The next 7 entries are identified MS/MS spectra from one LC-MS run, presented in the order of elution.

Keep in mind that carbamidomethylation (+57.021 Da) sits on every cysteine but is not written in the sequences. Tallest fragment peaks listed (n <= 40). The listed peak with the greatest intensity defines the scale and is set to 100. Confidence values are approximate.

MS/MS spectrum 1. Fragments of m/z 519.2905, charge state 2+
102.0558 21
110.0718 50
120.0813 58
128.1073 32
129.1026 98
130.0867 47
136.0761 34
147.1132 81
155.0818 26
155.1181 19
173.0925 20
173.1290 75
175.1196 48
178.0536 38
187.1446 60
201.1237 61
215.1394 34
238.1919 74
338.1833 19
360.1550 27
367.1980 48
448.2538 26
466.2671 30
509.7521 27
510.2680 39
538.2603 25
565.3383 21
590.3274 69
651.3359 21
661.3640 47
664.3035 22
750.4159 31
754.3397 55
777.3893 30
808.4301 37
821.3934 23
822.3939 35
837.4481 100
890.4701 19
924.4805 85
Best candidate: LSSGQVVGYK
Probability correct: 90%
Formula: C46H76N12O15
Assigned peaks: y1 147.1132; y3 367.1980; y4 466.2671; y5 565.3383; y7 750.4159; y8 837.4481; y9 924.4805; b2 201.1237; y1-H2O 129.1026; y1-NH3 130.0867; a2 173.1290; int(SSGQ) 360.1550; immonium Y 136.0761
Probably mixed in: ETFAAAATTR/2 at m/z 519.77, with y1 175.1196; y4 448.2538; y6 590.3274; y7 661.3640; y8 808.4301

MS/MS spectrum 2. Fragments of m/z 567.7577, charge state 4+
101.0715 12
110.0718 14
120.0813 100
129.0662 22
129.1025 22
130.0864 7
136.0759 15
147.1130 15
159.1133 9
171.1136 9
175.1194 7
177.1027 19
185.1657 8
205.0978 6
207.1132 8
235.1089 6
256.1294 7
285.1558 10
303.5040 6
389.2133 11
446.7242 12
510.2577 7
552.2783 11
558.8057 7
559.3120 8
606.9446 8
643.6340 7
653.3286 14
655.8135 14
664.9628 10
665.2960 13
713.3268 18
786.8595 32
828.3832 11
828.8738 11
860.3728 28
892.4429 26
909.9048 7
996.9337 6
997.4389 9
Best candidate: AGFSSVM[Oxidation]FDGSHHPYEENIK
Probability correct: 90%
Formula: C100H142N26O33S; Protein: Class II fructose-1,6-bisphosphate aldolase (fba, A0ABT6TRJ3); Protein positions: 96-115
Assigned peaks: y1 147.1130; y7 892.4429; y7^2 446.7242; y11^2 655.8135; y12^2 713.3268; y13^2 786.8595; y14^2 860.3728; y15^2 909.9048; y15^3 606.9446; y17^2 996.9337; y17^3 664.9628; b2 129.0662; y1-H2O 129.1025; y1-NH3 130.0864; y14-CH4SO^2 828.3832; a2 101.0715; int(GF-CO) 177.1027; int(GF) 205.0978; int(FS-CO) 207.1132; int(FS) 235.1089; immonium H 110.0718; immonium F 120.0813; immonium Y 136.0759; y17^3 M+1 665.2960; y17^2 M+1 997.4389

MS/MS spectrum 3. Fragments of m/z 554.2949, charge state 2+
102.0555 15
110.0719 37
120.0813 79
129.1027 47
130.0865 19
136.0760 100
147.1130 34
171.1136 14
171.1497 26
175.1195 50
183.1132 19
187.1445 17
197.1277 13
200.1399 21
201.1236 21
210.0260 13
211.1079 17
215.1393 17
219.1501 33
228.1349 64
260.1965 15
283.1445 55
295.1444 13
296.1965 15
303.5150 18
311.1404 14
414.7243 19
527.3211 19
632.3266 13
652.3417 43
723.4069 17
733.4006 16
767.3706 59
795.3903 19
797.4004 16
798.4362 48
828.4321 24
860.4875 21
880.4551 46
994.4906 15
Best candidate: LNIDSNYIR
Probability correct: 99%
Formula: C48H78N14O16; Protein: Galactose-1-phosphate uridylyltransferase (galT, A0ABT6TL30); Protein positions: 126-134
Assigned peaks: y1 175.1195; y5 652.3417; y6 767.3706; y7 880.4551; y8 994.4906; b2 228.1349; b2-NH3 211.1079; a2 200.1399; immonium Y 136.0760

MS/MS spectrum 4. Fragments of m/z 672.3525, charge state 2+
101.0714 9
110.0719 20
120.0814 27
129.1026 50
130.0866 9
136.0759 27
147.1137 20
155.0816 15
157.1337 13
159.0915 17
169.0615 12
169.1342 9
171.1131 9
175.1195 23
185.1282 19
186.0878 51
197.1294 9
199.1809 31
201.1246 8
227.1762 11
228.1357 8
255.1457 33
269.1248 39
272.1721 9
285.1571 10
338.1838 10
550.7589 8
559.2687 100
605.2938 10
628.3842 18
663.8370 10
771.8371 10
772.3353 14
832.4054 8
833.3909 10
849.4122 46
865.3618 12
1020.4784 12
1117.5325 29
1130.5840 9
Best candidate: LLPGNPFGENASK
Probability correct: 90%
Formula: C60H94N16O19; Protein: ABC transporter permease (KB449_21930, A0ABT6TL91); Protein positions: 29-41
Assigned peaks: y1 147.1137; y6 605.2938; y8 849.4122; y10 1020.4784; y11 1117.5325; y11^2 559.2687; b2 227.1762; y1-H2O 129.1026; y1-NH3 130.0866; y11-NH3^2 550.7589; a2 199.1809; prec-NH3^2 663.8370; int(PGN) 269.1248; immonium F 120.0814

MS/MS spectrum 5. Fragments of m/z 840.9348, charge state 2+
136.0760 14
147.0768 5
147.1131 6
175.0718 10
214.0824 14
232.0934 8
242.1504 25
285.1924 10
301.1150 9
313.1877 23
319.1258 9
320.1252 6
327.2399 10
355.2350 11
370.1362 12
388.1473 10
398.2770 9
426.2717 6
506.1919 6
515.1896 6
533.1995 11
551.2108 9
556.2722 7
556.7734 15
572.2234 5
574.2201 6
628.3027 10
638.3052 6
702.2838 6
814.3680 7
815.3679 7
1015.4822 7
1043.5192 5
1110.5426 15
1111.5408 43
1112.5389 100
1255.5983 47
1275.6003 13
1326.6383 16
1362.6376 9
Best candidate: AGLIAPDETTFNYLR
Probability correct: 90%
Formula: C76H117N19O24; Protein: 3-isopropylmalate dehydratase large subunit (leuC, A0ABT6TGW5); Protein positions: 230-244
Assigned peaks: y8 1043.5192; y10 1255.5983; y10^2 628.3027; y11 1326.6383; b3 242.1504; b4 355.2350; b5 426.2717; a4 327.2399; a5 398.2770; immonium Y 136.0760

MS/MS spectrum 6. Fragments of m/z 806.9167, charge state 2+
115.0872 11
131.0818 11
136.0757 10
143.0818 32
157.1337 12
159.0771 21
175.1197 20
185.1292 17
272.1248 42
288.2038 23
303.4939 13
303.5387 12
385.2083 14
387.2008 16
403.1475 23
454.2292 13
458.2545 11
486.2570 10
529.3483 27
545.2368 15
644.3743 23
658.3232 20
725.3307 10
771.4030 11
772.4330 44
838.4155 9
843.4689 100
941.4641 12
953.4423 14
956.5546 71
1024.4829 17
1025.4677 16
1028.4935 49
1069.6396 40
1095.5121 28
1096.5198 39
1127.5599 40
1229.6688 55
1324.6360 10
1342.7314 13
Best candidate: LASDVVSMEMYVLR
Probability correct: 90%
Formula: C70H117N17O22S2; Protein: Glucose-1-phosphate adenylyltransferase subunit GlgD (glgD, A0ABT6TEQ2); Protein positions: 183-196
Assigned peaks: y1 175.1197; y2 288.2038; y7 941.4641; y8 1028.4935; y9 1127.5599; b2 185.1292; b5 486.2570; y11-NH3 1324.6360; a2 157.1337; immonium Y 136.0757

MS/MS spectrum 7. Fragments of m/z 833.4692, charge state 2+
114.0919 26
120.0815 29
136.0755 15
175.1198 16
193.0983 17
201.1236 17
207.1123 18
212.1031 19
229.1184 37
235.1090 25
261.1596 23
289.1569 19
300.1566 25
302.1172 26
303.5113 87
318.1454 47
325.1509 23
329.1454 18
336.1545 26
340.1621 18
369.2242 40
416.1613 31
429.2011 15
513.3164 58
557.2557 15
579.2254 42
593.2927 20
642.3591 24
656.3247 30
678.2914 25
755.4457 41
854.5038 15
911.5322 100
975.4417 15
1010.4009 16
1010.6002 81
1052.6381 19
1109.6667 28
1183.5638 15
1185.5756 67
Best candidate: DLAEQVVGVLEPLQR
Probability correct: 99%
Formula: C73H124N20O24; Protein: Tryptophan--tRNA ligase (trpS, A0ABT6TBM4); Protein positions: 277-291
Assigned peaks: y1 175.1198; y4 513.3164; y5 642.3591; y6 755.4457; y7 854.5038; y8 911.5322; y9 1010.6002; y10 1109.6667; b2 229.1184; b3 300.1566; b4 429.2011; b5 557.2557; b6 656.3247; a2 201.1236; int(AEQ) 329.1454

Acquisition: Sample source (organism): Cohnella sp. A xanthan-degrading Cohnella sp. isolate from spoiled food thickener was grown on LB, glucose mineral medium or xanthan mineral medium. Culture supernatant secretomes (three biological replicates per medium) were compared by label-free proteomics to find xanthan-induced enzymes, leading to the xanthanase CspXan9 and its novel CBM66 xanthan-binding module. Sample details: strain: 56 VKM B-36720; genome: JAZDQE000000000; material: culture supernatant (secretome); extract: in-gel tryptic digest. Protease for the digest: trypsin. Setup: Q Exactive HF, HCD.